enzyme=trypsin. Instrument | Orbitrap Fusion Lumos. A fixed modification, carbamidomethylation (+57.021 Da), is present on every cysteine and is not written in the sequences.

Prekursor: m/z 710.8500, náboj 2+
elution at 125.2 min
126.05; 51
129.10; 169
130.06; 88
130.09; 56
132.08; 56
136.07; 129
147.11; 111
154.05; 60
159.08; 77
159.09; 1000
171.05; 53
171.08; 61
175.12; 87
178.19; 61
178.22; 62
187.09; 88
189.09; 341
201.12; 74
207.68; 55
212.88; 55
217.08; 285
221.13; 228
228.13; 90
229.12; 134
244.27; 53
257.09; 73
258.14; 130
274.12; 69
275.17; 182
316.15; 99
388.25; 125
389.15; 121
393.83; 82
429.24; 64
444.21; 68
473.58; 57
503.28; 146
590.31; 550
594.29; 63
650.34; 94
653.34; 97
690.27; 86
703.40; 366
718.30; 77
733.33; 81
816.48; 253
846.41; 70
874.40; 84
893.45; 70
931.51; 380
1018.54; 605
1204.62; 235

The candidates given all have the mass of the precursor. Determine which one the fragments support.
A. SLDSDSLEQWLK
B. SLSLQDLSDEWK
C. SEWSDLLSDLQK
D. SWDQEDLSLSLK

Option C: SEWSDLLSDLQK. Matching b and y ions: 4 for A, 2 for B, 12 for C and 3 for D.

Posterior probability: 0.99
Annotation:
mz,ion
159.09,imm W
1018.54,y9
590.31,y5
931.51,y8
703.40,y6
189.09,a2
217.08,b2
816.48,y7
1204.62,y10
275.17,y2
129.10,y1-H2O
503.28,y4
229.12,DL internal
258.14,y2-NH3
388.25,y3
389.15,WSD internal
147.11,y1
316.15,SDL internal
718.30,b6
201.12,LS internal
274.12,WS internal
444.21,SDLQ internal
130.09,y1-NH3